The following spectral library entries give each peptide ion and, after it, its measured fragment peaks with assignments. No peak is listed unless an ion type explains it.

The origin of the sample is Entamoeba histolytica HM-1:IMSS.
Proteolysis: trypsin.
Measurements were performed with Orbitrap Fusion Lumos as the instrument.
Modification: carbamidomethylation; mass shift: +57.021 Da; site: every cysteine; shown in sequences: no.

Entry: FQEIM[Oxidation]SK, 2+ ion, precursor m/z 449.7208
120.0806 (1000) "imm(F)"
623.3064 (169) "y5"
559.3079 (126) "y5-CH4SO"
734.3376 (125) "y6-NH3"
381.1804 (116) "y3"
129.1021 (106) "y1-H2O"
276.1347 (94) "b2"
147.1128 (92) "y1"
494.2638 (84) "y4"
234.1447 (74) "y2"
367.1812 (73) "y6-H2O++"
259.1074 (56) "b2-NH3"
130.0860 (55) "y1-NH3"
605.2984 (54) "y5-H2O"
751.3649 (49) "y6"
317.1822 (46) "y3-CH4SO"
687.3665 (45) "y6-CH4SO"
102.0548 (43) "imm(E)"
430.2664 (32) "y4-CH4SO"
372.1596 (27) "internal EIM[Oxidation]-H2O"
390.1703 (27) "internal EIM[Oxidation]"
258.1086 (21) "internal QE"
101.0708 (19) "imm(Q)"
Probability correct: 99%

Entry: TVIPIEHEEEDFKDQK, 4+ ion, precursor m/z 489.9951
173.1284 (1000) "a2"
201.1235 (378) "b2"
548.5898 (238) "y13+++"
183.1492 (226) "internal IP-CO"
822.8820 (193) "y13++ M+1"
258.1443 (175) "y2-NH3"
822.3805 (164) "y13++"
333.1846 (145) "y5++"
275.1717 (137) "y2"
652.7911 (109) "y10++"
717.3129 (108) "y11++"
773.8551 (104) "y12++"
211.1442 (92) "internal IP"
257.1609 (84) "y2-H2O"
390.1984 (74) "y3"
267.1082 (71) "internal EH"
708.3036 (64) "y11-H2O++"
1167.5135 (55) "y9"
665.3624 (54) "y5"
340.1853 (53) "internal PIE"
1038.4766 (46) "y8"
518.2927 (46) "y4"
780.3859 (45) "y6"
183.1128 (43) "b2-H2O"
477.2462 (41) "internal PIEH"
Probability correct: 99%

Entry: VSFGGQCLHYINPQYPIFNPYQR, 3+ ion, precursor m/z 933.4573
1034.5405 (1000) "y8"
226.1187 (299) "internal PQ"
1197.6040 (258) "y9"
1376.6387 (213) "b12"
824.4045 (197) "y6"
1422.7135 (137) "y11"
563.2935 (134) "y4"
677.3364 (107) "y5"
1262.5967 (107) "b11"
517.7748 (94) "y8++"
986.4498 (93) "b9"
1149.5134 (86) "b10"
937.4864 (86) "y7"
389.1819 (85) "internal PQY"
211.1441 (68) "internal PI"
340.1616 (39) "internal NPQ"
1536.7631 (38) "y12"
688.8228 (38) "b12++"
1017.5152 (38) "y8-NH3"
198.1236 (37) "internal PQ-CO"
1325.6616 (35) "y10"
528.2573 (33) "internal HYIN"
Probability correct: 99%

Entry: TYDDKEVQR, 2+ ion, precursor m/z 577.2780
237.1236 (1000) "a2"
889.4363 (712) "y7"
774.4100 (289) "y6"
659.3827 (287) "y5"
526.7538 (245) "y8++"
531.2880 (223) "y4"
136.0756 (215) "imm(Y)"
445.2231 (158) "y7++"
402.2458 (141) "y3"
175.1190 (140) "y1"
265.1191 (102) "b2"
387.7095 (100) "y6++"
872.4089 (81) "y7-NH3"
330.1953 (60) "y5++"
303.1763 (55) "y2"
380.1431 (55) "b3"
Probability correct: 99%

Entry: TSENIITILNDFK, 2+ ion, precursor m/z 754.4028
963.5496 (1000) "y8"
850.4656 (844) "y7"
636.3350 (425) "y5"
432.1728 (379) "b4"
523.2505 (319) "y4"
545.2570 (280) "b5"
294.1809 (251) "y2"
189.0867 (250) "b2"
244.0928 (245) "internal EN"
749.4178 (239) "y6"
161.0919 (210) "a2"
300.1193 (195) "b3-H2O"
171.0764 (186) "b2-H2O"
1190.6808 (177) "y10"
1076.6361 (172) "y9"
517.2625 (171) "a5"
343.1613 (142) "internal LND"
409.2074 (141) "y3"
200.1394 (130) "internal NI-CO"
528.2288 (127) "b5-NH3"
331.1256 (127) "internal SEN"
228.1347 (120) "internal NI"
226.0826 (112) "internal EN-H2O"
310.2123 (95) "internal IIT-H2O"
215.1393 (95) "internal IT"
414.1618 (93) "b4-H2O"
318.1297 (91) "b3"
187.1444 (77) "internal IT-CO"
444.2091 (76) "internal SENI"
357.1772 (75) "internal ENI"
415.1467 (74) "b4-NH3"
1319.7188 (74) "y11"
506.2246 (65) "y4-NH3"
328.2227 (59) "internal IIT"
527.2457 (58) "b5-H2O"
Probability correct: 99%